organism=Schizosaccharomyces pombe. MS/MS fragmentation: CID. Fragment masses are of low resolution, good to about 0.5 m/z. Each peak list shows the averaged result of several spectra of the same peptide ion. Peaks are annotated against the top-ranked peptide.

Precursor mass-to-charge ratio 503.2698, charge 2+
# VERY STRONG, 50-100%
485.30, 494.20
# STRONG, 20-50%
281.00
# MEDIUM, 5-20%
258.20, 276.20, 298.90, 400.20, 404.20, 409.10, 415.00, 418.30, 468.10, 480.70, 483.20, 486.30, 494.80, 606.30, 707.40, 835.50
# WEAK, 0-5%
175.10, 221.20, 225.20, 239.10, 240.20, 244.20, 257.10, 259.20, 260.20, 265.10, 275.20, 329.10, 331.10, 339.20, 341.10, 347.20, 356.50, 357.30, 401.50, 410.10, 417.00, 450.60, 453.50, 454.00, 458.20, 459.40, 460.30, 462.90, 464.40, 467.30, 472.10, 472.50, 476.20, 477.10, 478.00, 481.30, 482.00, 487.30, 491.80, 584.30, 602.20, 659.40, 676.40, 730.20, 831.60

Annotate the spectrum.
175.10  y1 +R
276.20  y2 +T
347.20  y3 +A
404.20  y4 +G
606.30  y6 +TT
707.40  y7 +T
835.50  y8 +Q
418.30  y8++
298.90  b3 +AVQ
400.20  b4 +T
602.20  b6 +TT
258.20  y2-H2O
329.10  y3-H2O
409.10  y8-H2O++
281.00  b3-H2O
483.20  b5-H2O
584.30  b6-H2O
494.20  prec-H2O++

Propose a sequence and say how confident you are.
1. AVQTTTGATR (0.99)